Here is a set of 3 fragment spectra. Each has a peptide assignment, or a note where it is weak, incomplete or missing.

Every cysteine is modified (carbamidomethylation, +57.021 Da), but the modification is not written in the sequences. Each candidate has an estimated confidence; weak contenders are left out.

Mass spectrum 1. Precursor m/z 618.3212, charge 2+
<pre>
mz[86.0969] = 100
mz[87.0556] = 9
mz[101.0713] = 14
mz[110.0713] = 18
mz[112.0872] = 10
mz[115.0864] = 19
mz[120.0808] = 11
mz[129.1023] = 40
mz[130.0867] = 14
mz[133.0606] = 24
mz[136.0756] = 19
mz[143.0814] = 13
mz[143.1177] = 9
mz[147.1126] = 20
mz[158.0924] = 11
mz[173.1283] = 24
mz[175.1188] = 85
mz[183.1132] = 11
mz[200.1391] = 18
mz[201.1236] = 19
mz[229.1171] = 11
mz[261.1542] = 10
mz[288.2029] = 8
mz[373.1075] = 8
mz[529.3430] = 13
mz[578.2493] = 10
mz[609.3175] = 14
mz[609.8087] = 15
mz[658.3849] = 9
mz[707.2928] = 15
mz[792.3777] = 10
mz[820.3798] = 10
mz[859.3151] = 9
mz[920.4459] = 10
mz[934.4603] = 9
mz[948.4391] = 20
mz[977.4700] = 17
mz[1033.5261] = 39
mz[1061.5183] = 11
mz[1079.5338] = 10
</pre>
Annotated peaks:
  86.0969 immonium L/I
  101.0713 immonium Q
  112.0872 immonium R-NH3
  115.0864 a2
  143.0814 b2
  158.0924 y1-NH3
  175.1188 y1
  288.2029 y2
  529.3430 y4
  578.2493 b6
  609.3175 prec-H2O++
  609.8087 prec-NH3++
  658.3849 y5
  707.2928 b7
  792.3777 y6-NH3
  820.3798 b8
  920.4459 y7-NH3
  948.4391 b9
  977.4700 y8-NH3
  1033.5261 a10
  1061.5183 b10
Possible sequences:
1) AAVGQEEIQLR with a sodium ion in place of a proton (+21.982 Da) (unlocalised) | 0.90

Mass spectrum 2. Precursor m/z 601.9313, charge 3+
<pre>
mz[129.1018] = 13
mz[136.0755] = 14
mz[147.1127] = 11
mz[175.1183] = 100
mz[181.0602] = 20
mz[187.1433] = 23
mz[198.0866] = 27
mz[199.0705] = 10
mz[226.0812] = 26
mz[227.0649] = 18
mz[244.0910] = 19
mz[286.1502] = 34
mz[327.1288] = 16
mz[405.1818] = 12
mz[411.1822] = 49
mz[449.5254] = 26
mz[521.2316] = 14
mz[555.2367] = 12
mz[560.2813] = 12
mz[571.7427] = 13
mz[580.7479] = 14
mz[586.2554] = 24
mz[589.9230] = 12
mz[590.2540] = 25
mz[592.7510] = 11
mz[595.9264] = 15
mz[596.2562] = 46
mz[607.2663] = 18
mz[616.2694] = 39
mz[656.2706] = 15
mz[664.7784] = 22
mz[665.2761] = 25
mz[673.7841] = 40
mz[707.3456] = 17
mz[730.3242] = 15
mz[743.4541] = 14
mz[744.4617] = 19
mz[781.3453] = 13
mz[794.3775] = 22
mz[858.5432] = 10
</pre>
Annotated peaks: -
Possible sequences: unknown

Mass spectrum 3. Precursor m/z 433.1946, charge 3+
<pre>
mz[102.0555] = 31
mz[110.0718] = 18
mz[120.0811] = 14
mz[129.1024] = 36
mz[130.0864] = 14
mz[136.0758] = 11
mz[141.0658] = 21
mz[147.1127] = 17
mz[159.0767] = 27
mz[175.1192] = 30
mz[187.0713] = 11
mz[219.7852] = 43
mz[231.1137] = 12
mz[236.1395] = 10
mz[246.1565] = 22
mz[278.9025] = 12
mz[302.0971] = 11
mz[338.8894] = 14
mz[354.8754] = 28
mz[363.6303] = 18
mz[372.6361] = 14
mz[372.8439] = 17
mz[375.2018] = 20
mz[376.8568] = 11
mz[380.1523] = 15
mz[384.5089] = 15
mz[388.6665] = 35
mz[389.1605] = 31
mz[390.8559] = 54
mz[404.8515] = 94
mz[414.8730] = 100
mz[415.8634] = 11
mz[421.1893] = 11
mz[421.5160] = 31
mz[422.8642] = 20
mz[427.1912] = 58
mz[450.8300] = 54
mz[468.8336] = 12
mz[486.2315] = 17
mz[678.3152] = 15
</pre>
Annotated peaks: -
Possible sequences: no reliable match

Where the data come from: Protein cleavage by trypsin. The instrument in this experiment was Q Exactive HF; ions were fragmented by HCD.